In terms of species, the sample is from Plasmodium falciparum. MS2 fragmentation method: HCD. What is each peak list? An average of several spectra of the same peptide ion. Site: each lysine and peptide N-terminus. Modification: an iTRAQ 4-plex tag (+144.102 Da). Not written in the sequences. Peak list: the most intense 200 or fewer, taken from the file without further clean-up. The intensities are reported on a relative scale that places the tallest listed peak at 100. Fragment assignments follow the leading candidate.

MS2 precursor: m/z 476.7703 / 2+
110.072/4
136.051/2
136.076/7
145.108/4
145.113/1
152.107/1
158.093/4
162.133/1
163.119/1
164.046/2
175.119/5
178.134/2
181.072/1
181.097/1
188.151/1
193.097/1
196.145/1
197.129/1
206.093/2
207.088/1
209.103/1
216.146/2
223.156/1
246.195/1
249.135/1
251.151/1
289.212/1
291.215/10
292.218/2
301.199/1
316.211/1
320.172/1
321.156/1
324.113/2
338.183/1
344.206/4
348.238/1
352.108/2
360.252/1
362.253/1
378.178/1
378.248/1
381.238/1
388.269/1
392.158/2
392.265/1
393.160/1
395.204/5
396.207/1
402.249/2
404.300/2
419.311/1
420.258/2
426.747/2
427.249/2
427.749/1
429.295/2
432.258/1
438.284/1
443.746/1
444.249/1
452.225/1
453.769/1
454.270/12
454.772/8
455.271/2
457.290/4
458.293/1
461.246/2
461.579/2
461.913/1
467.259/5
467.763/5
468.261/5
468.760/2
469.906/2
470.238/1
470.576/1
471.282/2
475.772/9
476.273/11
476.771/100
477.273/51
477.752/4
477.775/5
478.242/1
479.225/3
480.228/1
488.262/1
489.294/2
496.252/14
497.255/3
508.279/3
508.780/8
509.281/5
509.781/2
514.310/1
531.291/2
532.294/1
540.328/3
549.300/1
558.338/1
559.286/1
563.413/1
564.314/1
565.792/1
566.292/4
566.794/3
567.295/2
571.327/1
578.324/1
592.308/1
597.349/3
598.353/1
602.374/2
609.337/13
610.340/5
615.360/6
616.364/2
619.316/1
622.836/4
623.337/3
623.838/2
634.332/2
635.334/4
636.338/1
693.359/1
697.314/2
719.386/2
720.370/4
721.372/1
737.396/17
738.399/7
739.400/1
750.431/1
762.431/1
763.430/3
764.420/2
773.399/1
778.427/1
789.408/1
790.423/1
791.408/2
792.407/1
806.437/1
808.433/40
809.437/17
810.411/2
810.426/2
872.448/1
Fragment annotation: 476.771 precursor++; 477.273 precursor++ 13C; 737.396 y6; 496.252 y4; 609.337 y5; 738.399 y6 13C; 136.076 imm(Y); 615.360 b5; 467.763 precursor-H2O++; 468.261 precursor-H2O++ 13C; 175.119 y1; 395.204 y3; 477.775 precursor++ 13C2; 610.340 y5 13C; 344.206 b2; 720.370 y6-NH3; 158.093 y1-NH3; 457.290 b3; 145.108 intact tag; 479.225 y4-NH3; 540.328 b4-H2O; 497.255 y4 13C; 597.349 b5-H2O; 429.295 a3; 719.386 y6-H2O; 468.760 precursor-H2O++ 13C2; 216.146 b1; 616.364 b5 13C; 378.178 y3-NH3; 721.372 y6-NH3 13C; 188.151 a1; 750.431 a6; 558.338 b4; 778.427 b6; 592.308 y5-NH3; 316.211 a2; 338.183 y2; 739.400 y6 13C2; 458.293 b3 13C; 320.172 y2-H2O; 321.156 y2-NH3; 478.242 y4-H2O; 480.228 y4-NH3 13C; 598.353 b5-H2O 13C; 396.207 y3 13C
Possible peptides: {"AQITGYR": "almost certain"}
PTMs: only the fixed ones
Molecular formula: C39[13C]3H69N12[15N]O12
Calculated monoisotopic mass: 951.5260 Da
Explained intensity: 53%